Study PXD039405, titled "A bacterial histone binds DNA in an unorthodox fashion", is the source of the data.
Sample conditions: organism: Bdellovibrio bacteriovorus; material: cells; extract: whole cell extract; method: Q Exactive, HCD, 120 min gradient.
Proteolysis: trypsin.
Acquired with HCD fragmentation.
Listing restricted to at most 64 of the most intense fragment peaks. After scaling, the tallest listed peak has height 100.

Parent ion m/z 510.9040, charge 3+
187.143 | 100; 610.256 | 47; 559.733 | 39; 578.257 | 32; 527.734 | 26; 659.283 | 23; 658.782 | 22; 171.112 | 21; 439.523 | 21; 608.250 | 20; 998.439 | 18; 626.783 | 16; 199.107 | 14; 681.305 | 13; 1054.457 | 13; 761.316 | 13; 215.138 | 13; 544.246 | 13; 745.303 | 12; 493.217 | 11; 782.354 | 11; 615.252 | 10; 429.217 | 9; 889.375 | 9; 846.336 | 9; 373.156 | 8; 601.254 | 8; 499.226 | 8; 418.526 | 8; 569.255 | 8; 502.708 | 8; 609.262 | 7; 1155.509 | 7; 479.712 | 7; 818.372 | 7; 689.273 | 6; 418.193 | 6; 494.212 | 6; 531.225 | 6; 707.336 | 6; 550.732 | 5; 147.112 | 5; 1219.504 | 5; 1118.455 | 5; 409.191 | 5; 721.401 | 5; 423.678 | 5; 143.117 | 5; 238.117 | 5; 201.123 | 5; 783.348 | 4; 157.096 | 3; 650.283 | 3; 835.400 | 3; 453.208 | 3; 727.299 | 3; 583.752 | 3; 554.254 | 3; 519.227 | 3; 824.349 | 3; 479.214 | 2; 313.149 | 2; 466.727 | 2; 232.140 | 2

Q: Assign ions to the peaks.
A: 232.140 y2 +GR | 493.217 y4 +NM[+15.9949] | 608.250 y5 +D | 745.303 y6 +H | 373.156 y6++ | 846.336 y7 +T | 423.678 y7++ | 502.708 y9++ +GT | 531.225 y10++ +G | 1118.455 y11 +G | 559.733 y11++ | 1219.504 y12 +T | 610.256 y12++ | 658.782 y13++ +P | 439.523 y13+++ | 215.138 b2 +TL | 650.283 b13++ | 429.217 y4-CH4SO | 544.246 y5-CH4SO | 681.305 y6-CH4SO | 727.299 y6-H2O | 782.354 y7-CH4SO | 499.226 y10-CH4SO++ | 1054.457 y11-CH4SO | 527.734 y11-CH4SO++ | 550.732 y11-H2O++ | 1155.509 y12-CH4SO | 578.257 y12-CH4SO++ | 601.254 y12-H2O++ | 626.783 y13-CH4SO++ | 187.143 a2 | 171.112 internal-PT-CO | 199.107 internal-PT | 313.149 internal-PTGG | 659.283 y13++ isotope

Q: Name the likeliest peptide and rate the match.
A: {"TLPTGGGTTHDNM[+15.9949]GR": "99%"}